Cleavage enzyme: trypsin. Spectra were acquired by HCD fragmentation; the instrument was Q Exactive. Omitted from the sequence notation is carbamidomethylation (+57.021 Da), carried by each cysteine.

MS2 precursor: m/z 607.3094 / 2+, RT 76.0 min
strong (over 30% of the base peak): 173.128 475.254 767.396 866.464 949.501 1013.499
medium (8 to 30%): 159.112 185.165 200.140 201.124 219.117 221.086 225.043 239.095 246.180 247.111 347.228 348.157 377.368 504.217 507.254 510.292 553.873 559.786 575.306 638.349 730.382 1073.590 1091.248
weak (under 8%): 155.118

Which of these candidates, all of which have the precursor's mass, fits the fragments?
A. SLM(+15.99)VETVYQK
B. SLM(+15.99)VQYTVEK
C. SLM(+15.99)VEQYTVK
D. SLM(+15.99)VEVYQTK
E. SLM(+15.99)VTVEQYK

Candidate C.

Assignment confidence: 99%
Assignments:
m/z 246.180: y2
m/z 347.228: y3
m/z 510.292: y4
m/z 638.349: y5
m/z 767.396: y6
m/z 866.464: y7
m/z 1013.499: y8
m/z 507.254: y8++
m/z 201.124: b2
m/z 348.157: b3
m/z 949.501: y8-CH4SO
m/z 475.254: y8-CH4SO++
m/z 173.128: a2
m/z 219.117: internal-M(+15.99)V-CO
m/z 247.111: internal-M(+15.99)V